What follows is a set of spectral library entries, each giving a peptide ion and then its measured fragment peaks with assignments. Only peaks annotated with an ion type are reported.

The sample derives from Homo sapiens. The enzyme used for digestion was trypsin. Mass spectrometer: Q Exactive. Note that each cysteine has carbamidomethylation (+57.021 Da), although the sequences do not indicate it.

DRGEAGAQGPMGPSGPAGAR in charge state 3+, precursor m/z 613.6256
101.072=38 "imm. Q"
104.054=9 "imm. M"
127.087=60 "internal GP-CO"
129.066=17 "internal AG"
155.082=61 "internal GP"
157.097=9 "internal PS-CO"
158.093=11 "y1-NH3"
175.119=39 "y1"
185.092=7 "internal PS"
186.088=10 "internal QG"
187.072=9 "internal GE"
200.103=13 "internal AQ"
201.106=19 "internal PM-CO"
224.103=10 "internal GPS-H2O"
229.101=8 "internal PM"
242.114=10 "internal GPS"
257.125=10 "internal GAQ"
283.141=7 "internal QGP"
286.122=7 "internal GPM"
303.179=10 "y3"
356.691=18 "y8^2"
374.215=7 "y4"
393.181=7 "b8^2"
412.687=7 "b9-H2O^2"
421.692=26 "b9^2"
470.218=7 "b10^2"
471.269=22 "y5"
499.248=9 "y11^2"
528.291=36 "y6"
586.259=32 "b6"
615.321=41 "y7"
629.305=46 "a7"
657.296=36 "b7"
694.362=9 "y8-H2O"
712.375=100 "y8"
757.356=20 "a8"
769.397=87 "y9"
785.352=19 "b8"
814.381=22 "a9"
825.351=11 "b9-NH3"
842.376=92 "b9"
900.438=26 "y10"
997.492=19 "y11"
1054.509=17 "y12"
1127.484=7 "b12"
Confidence: 0.99